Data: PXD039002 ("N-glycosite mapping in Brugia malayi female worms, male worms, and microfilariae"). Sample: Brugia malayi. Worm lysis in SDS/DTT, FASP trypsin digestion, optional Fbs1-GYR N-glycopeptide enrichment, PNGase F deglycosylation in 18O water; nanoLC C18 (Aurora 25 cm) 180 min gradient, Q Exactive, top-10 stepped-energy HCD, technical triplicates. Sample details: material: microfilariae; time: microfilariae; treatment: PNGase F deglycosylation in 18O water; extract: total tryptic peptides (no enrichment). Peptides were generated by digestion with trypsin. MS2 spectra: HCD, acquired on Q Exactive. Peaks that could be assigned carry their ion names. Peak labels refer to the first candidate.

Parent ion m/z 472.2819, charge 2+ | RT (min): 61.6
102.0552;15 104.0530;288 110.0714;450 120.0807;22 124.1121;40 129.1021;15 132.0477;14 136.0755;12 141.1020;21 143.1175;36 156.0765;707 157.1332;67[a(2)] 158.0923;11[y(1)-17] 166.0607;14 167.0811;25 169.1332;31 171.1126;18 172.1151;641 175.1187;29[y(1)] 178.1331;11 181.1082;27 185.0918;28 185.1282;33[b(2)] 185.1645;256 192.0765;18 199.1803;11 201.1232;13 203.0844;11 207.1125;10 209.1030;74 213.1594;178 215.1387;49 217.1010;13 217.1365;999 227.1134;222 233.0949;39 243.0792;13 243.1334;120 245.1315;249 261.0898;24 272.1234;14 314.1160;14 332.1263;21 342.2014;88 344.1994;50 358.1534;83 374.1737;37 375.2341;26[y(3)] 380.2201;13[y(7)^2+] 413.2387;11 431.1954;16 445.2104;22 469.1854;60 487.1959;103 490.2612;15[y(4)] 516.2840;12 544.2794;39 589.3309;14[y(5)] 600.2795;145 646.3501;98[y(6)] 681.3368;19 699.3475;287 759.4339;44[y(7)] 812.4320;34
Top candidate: ALIGVDLSR
Chance of being right: 0.90
PTMs: none
Calculated monoisotopic mass: 942.5498 Da
Neutral mass: 942.549 Da
Residues whose order the peaks leave open: A1-L2, L7-S8